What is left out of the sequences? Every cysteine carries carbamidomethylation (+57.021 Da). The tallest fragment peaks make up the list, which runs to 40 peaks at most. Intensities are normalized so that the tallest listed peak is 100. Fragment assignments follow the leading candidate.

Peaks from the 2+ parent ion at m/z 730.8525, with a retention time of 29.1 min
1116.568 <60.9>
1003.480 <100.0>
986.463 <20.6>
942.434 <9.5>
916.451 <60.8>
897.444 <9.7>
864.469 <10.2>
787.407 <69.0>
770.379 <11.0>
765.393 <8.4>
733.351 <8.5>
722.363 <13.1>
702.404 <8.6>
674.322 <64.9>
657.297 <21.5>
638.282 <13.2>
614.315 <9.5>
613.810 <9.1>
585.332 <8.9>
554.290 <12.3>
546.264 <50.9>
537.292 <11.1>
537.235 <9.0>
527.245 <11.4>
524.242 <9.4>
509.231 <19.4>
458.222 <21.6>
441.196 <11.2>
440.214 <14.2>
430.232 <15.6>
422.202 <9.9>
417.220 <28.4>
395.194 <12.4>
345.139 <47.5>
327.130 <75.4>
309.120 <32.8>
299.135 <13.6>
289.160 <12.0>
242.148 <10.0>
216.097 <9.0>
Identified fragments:
  289.160 y2
  417.220 y3
  546.264 y4
  674.322 y5
  787.407 y6
  916.451 y7
  1003.480 y8
  1116.568 y9
  345.139 b3
  458.222 b4
  657.297 y5-17
  770.379 y6-17
  986.463 y8-17
  613.810 y10-18^2
  327.130 b3-18
  440.214 b4-18
  441.196 b4-17
  527.245 b5-18
  897.444 b8-18
  430.232 a4
  216.097 internal SQ
  242.148 internal QL
  614.315 y10-18^2 13C
Call: ESQLSELQEQNR
Assignment confidence: 0.99
Mods: none; Elemental formula: C58H97N19O25; Precursor mass error: +0.1 ppm; Share of listed intensity explained: 78%; Observed mass: 1459.690 Da; Stretches of unproven order: E1-Q3, N11-R12

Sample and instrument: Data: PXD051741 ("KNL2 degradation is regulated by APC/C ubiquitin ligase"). The origin of the sample is Arabidopsis thaliana. The sample: extract: IgG bead affinity purification, in-gel tryptic digest. The digest was prepared with trypsin. The spectra were recorded on maXis.